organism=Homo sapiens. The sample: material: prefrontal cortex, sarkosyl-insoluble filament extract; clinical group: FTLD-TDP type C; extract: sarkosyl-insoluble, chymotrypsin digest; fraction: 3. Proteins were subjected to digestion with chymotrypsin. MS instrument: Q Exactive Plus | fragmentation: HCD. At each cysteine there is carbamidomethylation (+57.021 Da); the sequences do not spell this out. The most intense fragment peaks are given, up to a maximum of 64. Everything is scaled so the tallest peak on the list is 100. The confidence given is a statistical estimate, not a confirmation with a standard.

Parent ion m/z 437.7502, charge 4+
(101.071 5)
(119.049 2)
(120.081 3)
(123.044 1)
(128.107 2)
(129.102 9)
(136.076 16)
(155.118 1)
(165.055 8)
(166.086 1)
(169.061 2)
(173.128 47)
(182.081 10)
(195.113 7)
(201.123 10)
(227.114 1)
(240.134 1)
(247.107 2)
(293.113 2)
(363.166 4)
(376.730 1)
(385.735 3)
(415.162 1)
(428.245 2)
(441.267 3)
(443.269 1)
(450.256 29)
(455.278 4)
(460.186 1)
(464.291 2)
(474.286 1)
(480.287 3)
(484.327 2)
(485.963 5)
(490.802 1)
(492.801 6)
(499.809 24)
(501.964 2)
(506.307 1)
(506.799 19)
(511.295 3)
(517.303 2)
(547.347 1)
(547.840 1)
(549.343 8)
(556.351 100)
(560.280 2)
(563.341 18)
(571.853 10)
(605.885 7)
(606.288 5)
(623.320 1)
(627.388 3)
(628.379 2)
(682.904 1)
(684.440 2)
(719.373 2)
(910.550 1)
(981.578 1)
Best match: SRGVRLTELLKQGQY
ID confidence: 0.99
Modifications: none | Chemical formula: C76H130N24O23 | Error: -1.4 ppm | Bond coverage: 7 of 14 | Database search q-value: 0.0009 | Source protein: ATP synthase F(1) complex subunit alpha, mitochondrial (ATP5F1A, P25705) | Position in protein: 462-476 | Residues whose order the peaks leave open: S1-T7, Q12-G13
Peak labels:
(101.071 5) <imm. Q>
(119.049 2) <unassigned>
(120.081 3) <unassigned>
(123.044 1) <unassigned>
(128.107 2) <unassigned>
(129.102 9) <unassigned>
(136.076 16) <imm. Y>
(155.118 1) <unassigned>
(165.055 8) <unassigned>
(166.086 1) <unassigned>
(169.061 2) <unassigned>
(173.128 47) <unassigned>
(182.081 10) <y1>
(195.113 7) <unassigned>
(201.123 10) <unassigned>
(227.114 1) <b2-NH3>
(240.134 1) <unassigned>
(247.107 2) <unassigned>
(293.113 2) <y2-NH3>
(363.166 4) <unassigned>
(376.730 1) <b7-H2O^2+>
(385.735 3) <b7^2+>
(415.162 1) <unassigned>
(428.245 2) <unassigned>
(441.267 3) <unassigned>
(443.269 1) <unassigned>
(450.256 29) <b8^2+>
(455.278 4) <unassigned>
(460.186 1) <unassigned>
(464.291 2) <unassigned>
(474.286 1) <unassigned>
(480.287 3) <b13^3+>
(484.327 2) <unassigned>
(485.963 5) <unassigned>
(490.802 1) <unassigned>
(492.801 6) <unassigned>
(499.809 24) <unassigned>
(501.964 2) <unassigned>
(506.307 1) <unassigned>
(506.799 19) <b9^2+>
(511.295 3) <unassigned>
(517.303 2) <unassigned>
(547.347 1) <unassigned>
(547.840 1) <unassigned>
(549.343 8) <unassigned>
(556.351 100) <unassigned>
(560.280 2) <unassigned>
(563.341 18) <b10^2+>
(571.853 10) <unassigned>
(605.885 7) <unassigned>
(606.288 5) <y5-NH3>
(623.320 1) <y5>
(627.388 3) <b11^2+>
(628.379 2) <unassigned>
(682.904 1) <b12-NH3^2+>
(684.440 2) <unassigned>
(719.373 2) <y6-NH3>
(910.550 1) <unassigned>
(981.578 1) <unassigned>